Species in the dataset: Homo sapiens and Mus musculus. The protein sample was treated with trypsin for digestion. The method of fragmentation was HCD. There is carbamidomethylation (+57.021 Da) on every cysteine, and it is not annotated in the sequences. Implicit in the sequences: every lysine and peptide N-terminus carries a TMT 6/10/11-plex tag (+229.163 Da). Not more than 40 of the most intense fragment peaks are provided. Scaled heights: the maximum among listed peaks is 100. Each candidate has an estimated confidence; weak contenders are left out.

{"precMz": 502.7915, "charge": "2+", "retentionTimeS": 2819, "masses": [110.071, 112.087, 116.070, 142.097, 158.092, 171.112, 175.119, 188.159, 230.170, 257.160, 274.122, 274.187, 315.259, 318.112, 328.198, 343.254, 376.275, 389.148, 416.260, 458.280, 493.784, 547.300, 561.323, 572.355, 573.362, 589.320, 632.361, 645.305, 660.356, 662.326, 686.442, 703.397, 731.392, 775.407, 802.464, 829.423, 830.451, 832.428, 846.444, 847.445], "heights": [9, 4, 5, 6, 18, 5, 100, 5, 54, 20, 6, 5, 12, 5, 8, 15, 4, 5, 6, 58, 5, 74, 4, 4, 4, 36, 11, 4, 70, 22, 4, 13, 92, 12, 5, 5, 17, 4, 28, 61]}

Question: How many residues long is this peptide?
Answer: Residues: 7.

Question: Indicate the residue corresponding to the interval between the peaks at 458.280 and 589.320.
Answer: Peak-to-peak difference 131.040; matches methionine (M), residue mass 131.040.

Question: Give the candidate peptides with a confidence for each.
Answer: LDMAAVR (firm)

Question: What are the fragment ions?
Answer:
| m/z | ion |
|---|---|
| 112.087 | imm R-NH3 |
| 158.092 | y1-NH3 |
| 171.112 | internal AV |
| 175.119 | y1 |
| 230.170 | intact tag |
| 257.160 | y2-NH3 |
| 274.122 | internal MAA |
| 274.187 | y2 |
| 315.259 | a1 |
| 318.112 | internal DMA |
| 328.198 | y3-NH3 |
| 343.254 | b1 |
| 389.148 | internal DMAA |
| 416.260 | y4 |
| 458.280 | b2 |
| 493.784 | parent-H2O++ |
| 547.300 | y5 |
| 561.323 | a3 |
| 589.320 | b3 |
| 632.361 | a4 |
| 645.305 | y6-NH3 |
| 660.356 | b4 |
| 662.326 | y6 |
| 703.397 | a5 |
| 731.392 | b5 |

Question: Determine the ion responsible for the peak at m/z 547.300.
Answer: Peak m/z 547.300 -> y5: the last 5 residues (MAAVR), charge 1+.

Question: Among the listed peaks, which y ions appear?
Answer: y1, y2, y4, y5 and y6.

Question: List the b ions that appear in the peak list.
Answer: b1, b2, b3, b4 and b5.

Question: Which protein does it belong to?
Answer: DNA mismatch repair protein Msh2 (Msh2, P43247, Mus musculus), residues 302 to 308.